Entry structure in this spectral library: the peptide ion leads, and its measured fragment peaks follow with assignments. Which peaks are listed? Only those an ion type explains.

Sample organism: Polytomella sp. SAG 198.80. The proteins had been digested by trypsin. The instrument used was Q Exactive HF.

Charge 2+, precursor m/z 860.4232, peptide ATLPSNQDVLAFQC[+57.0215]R
268.1634 21 b3-H2O+
299.1331 13 int(PSN)
335.1491 15 y2+
427.1912 31 int(PSNQ)
445.1661 12 int(SNQD)
463.2065 45 y3+
542.2162 76 int(PSNQD)
610.2729 138 y4+
664.2853 11 y5-NH3+
681.3089 273 y5+
709.3264 46 y12-NH3++
717.8398 137 y12++
777.3587 16 y6-NH3+
794.3916 443 y6+
893.4604 347 y7+
1008.4851 434 y8+
1119.5187 93 y9-NH3+
1136.5428 249 y9+
1233.5498 43 y10-NH3+
1250.5872 270 y10+
1337.6179 487 y11+
1434.6683 999 y12+
Match confidence: firm, 99%